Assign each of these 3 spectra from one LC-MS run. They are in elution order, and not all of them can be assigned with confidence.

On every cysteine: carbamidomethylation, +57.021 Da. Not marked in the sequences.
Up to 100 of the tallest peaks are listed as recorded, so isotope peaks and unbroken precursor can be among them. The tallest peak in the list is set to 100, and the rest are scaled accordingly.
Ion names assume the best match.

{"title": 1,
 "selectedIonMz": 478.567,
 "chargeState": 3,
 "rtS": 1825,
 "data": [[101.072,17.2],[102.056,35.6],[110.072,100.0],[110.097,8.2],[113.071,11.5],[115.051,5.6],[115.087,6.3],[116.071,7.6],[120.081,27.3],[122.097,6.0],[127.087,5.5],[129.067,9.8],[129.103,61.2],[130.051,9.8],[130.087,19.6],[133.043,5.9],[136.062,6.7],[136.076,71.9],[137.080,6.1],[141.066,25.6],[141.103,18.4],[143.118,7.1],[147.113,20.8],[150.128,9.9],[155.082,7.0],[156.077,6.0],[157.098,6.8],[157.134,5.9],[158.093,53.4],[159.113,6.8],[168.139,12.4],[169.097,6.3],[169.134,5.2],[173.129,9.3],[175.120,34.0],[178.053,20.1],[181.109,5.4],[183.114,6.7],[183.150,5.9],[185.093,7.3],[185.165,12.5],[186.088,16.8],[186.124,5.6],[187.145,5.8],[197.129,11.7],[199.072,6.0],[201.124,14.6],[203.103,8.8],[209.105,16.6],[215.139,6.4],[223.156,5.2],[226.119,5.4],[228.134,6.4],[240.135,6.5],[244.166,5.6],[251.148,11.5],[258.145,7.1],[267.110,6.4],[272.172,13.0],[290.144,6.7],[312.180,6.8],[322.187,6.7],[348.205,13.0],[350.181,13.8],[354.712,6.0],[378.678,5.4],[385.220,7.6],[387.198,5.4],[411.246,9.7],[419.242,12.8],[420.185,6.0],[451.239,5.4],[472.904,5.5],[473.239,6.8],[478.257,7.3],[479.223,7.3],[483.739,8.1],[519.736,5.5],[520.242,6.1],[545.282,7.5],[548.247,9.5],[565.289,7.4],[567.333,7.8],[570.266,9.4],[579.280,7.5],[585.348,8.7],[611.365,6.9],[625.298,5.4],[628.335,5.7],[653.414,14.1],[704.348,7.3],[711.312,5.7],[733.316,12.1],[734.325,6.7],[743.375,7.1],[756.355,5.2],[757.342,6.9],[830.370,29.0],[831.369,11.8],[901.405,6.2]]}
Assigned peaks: Imm-H (110.072); Imm-Y (136.076); a2 (158.093); y1-H2O (102.056); y7 (830.370); b2 (186.088); internal PLH (348.205); internal APLH (419.242); y6 (733.316); y7 isotope (831.369); internal PPSEH (548.247); internal LHA (322.187); y6 isotope (734.325); y8 (901.405); y9^2 isotope (520.242); Imm-Y isotope (137.080); y3 (420.185); internal PPSEHY (711.312); y9^2 (519.736)
Candidates, best first:
1. NAPLHAPPSEHYT 95%

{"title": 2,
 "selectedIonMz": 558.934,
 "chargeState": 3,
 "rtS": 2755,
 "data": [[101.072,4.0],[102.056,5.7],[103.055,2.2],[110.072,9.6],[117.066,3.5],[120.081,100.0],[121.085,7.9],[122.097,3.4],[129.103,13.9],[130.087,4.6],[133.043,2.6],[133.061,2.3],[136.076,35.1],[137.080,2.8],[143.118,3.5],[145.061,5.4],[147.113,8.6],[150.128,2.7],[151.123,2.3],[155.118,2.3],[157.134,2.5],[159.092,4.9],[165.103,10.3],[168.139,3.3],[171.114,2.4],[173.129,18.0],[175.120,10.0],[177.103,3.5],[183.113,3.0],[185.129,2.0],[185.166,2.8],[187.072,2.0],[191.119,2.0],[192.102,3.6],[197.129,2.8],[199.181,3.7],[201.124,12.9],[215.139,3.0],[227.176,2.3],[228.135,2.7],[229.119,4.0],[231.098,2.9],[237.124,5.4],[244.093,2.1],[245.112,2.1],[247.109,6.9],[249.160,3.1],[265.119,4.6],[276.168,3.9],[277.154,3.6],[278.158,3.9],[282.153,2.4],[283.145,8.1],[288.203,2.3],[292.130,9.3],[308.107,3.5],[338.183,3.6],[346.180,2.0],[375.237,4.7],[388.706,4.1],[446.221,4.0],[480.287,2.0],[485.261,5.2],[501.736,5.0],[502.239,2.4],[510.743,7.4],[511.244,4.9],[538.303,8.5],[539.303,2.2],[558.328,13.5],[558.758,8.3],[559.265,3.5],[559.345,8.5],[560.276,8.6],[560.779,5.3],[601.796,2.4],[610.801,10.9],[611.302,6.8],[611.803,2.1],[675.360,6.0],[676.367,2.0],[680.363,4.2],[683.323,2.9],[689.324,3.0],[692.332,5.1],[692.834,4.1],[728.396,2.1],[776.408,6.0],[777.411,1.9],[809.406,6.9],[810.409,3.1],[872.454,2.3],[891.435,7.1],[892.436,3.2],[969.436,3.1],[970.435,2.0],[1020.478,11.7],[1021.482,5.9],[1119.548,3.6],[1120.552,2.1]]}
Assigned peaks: Imm-F (120.081); Imm-Y (136.076); internal TV-CO (173.129); internal TV (201.124); y8 (1020.478); y10^2 (610.801); y1 (175.120); Imm-H (110.072); b3 (292.130); y4 (538.303); Imm-F isotope (121.085); y8^2 (510.743); y7 (891.435); internal YT-H2O (247.109); y10^2 isotope (611.302); y6 (776.408); y5 (675.360); y8 isotope (1021.482); Imm-E (102.056); b2 (145.061); internal YT-CO (237.124); y11^2 (692.332); y8-H2O^2 (501.736); y8^2 isotope (511.244); y3 (375.237); internal YT (265.119); y11^2 isotope (692.834); y6^2 (388.706); internal VE (229.119); y7^2 (446.221); y2 (276.168); y9 (1119.548); y5^2 (338.183); a2 (117.066); y7 isotope (892.436); internal TV-H2O (183.113); y11-H2O^2 (683.323); Imm-Y isotope (137.080); y8-H2O^2 isotope (502.239); y10-H2O^2 (601.796); y4 isotope (539.303); y9 isotope (1120.552); y10^2 2nd isotope (611.803); y5 isotope (676.367); y6 isotope (777.411)
Candidates, best first:
1. SGFYTVEDTHYVTR 99%

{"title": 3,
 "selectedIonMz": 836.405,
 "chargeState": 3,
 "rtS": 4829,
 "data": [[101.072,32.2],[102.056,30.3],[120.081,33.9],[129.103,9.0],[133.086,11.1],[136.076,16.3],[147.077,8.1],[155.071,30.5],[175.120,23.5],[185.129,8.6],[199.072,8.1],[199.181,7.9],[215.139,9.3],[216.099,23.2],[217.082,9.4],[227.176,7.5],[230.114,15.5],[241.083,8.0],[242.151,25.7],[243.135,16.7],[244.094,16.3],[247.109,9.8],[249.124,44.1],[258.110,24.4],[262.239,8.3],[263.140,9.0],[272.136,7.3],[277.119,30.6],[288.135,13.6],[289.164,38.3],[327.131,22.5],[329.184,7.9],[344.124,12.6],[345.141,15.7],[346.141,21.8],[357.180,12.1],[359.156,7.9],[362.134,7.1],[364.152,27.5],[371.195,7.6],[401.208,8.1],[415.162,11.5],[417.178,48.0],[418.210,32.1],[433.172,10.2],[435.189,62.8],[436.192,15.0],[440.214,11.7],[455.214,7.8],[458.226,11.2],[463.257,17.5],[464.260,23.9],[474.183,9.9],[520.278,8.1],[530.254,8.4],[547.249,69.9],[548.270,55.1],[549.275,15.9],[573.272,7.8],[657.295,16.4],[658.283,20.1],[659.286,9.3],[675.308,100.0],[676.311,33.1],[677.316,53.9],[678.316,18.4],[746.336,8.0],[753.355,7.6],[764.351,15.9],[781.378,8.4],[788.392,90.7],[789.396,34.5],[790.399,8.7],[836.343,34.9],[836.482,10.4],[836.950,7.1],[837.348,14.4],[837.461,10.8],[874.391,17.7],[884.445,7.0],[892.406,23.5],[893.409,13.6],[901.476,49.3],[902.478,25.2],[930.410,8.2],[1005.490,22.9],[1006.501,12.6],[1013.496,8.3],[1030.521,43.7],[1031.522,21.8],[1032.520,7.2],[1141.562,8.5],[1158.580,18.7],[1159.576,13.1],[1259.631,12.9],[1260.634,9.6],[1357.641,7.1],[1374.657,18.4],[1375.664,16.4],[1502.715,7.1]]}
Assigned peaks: no ion series assigned
Candidates, best first: no reliable match

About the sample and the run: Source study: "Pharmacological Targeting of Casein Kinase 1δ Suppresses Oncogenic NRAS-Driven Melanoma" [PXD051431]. Sampled organism(s): Homo sapiens. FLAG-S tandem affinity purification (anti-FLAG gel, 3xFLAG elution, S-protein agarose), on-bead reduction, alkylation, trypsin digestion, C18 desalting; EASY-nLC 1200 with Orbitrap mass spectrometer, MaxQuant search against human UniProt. Sample conditions: strain: SK-MEL-103; material: cells; treatment: bait: FLAG-S-NRAS Q61R; extract: tandem affinity purification (anti-FLAG then S-protein). For digestion, trypsin was used. Data were collected with HCD fragmentation on Q Exactive.